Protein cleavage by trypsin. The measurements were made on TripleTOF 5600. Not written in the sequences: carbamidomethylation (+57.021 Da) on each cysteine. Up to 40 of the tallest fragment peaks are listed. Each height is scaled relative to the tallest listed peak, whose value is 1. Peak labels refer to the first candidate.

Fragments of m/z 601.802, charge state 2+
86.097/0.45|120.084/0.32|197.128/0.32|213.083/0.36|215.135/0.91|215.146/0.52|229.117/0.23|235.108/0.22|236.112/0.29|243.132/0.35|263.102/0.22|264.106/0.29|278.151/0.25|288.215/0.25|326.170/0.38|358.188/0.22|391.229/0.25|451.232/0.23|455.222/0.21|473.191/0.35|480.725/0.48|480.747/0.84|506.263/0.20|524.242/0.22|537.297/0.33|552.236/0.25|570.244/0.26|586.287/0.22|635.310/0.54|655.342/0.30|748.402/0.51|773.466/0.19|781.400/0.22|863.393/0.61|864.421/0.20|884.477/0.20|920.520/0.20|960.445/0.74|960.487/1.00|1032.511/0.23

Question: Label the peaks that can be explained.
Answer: 960.487 y8, 215.135 a2, 480.747 y8++, 635.310 y5, 748.402 y6, 86.097 imm L/I, 243.132 b2, 473.191 DLED internal, 537.297 y9++, 570.244 PDLED internal, 278.151 y2, 455.222 b4, 506.263 y4

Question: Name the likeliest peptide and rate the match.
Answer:
* ELPDLEDLMK | 99%